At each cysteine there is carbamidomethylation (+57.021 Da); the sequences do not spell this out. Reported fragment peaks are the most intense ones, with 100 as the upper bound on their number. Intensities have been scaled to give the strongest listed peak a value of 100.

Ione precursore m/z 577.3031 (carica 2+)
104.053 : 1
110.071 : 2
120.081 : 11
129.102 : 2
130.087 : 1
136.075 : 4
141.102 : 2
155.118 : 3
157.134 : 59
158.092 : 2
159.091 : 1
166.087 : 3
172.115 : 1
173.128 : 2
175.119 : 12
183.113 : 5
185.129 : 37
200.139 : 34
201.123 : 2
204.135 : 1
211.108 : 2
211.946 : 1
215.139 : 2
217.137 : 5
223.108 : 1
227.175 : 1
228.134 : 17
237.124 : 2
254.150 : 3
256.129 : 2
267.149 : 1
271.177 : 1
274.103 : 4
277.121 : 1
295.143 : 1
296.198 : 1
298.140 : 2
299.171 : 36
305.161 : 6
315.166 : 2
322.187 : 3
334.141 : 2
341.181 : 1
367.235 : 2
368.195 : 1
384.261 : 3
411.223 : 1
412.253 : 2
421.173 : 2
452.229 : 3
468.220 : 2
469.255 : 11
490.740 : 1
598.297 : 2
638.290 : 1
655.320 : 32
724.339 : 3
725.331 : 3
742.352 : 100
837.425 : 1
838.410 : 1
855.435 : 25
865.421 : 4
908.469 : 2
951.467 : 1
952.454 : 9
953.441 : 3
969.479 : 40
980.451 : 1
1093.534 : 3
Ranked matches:
#1 ALNISGEFFR - secure, 99%
Modifications: none | Mass error: -1.0 ppm | Precursor neutral mass: 1152.592 Da | Specificity: one end was not made by the enzyme | Order not shown by the fragments: A1-L2
Peak annotations: 175.12 y1+ | 322.19 y2+ | 469.26 y3+ | 598.30 y4+ | 655.32 y5+ | 742.35 y6+ | 855.44 y7+ | 969.48 y8+ | 185.13 b2+ | 299.17 b3+ | 412.25 b4+ | 158.09 y1-NH3+ | 305.16 y2-NH3+ | 452.23 y3-NH3+ | 638.29 y5-NH3+ | 724.34 y6-H2O+ | 725.33 y6-NH3+ | 837.43 y7-H2O+ | 838.41 y7-NH3+ | 951.47 y8-H2O+ | 952.45 y8-NH3+ | 157.13 a2+ | 271.18 a3+ | 384.26 a4+ | 173.13 internal IS-CO | 183.11 internal IS-H2O | 200.14 internal LN-CO | 201.12 internal IS | 228.13 internal LN | 267.15 internal FF-CO | 274.10 internal SGE | 295.14 internal FF | 315.17 internal NIS | 334.14 internal GEF | 421.17 internal SGEF | 120.08 immonium F

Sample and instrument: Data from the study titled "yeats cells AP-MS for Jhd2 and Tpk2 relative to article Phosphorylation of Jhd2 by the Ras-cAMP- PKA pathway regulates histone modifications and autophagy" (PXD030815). In terms of species, the sample is from Saccharomyces cerevisiae. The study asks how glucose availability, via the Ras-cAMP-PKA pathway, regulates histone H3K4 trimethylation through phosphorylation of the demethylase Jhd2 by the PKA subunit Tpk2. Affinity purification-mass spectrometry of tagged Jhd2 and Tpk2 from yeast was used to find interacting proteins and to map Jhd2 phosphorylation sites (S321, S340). The sample: material: affinity-purified protein complexes from cell lysate; medium: YPD rich medium; time: grown to OD600 1.0; extract: anti-FLAG or IgG bead affinity purification, on-bead trypsin digest. Protein cleavage by trypsin. MS2 spectra: HCD, acquired on Q Exactive HF.